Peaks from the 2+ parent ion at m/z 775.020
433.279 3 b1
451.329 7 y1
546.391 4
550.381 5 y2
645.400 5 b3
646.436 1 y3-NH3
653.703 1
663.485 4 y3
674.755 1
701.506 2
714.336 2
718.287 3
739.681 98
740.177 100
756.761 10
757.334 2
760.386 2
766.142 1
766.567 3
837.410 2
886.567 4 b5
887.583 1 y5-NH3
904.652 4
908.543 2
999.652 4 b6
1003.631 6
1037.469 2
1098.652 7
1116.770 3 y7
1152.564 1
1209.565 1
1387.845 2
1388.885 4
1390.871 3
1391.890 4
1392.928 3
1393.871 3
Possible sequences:
* (tmtpro)-QIVQLLVK(tmtpro) (confidence 0.90)
Modifications: a TMTpro tag on the N-terminus and a TMTpro tag on K8 | Elemental formula: C60[13C]14H131N13[15N]4O17 | Calculated monoisotopic mass: 1548.0260 Da | Share of listed intensity explained: 12% | Bonds covered: 5 of 7 | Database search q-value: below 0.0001 | Neutral mass: 1548.025 Da | Residues whose order the peaks leave open: I2-V3, Q4-L5

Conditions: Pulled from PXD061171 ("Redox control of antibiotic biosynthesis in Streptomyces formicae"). Taxon: Streptomyces formicae. Experimental condition: material: whole-cell biomass; medium: SFM agar; time: 5 days growth. Protease used: trypsin. Instrument: Orbitrap Eclipse, CID.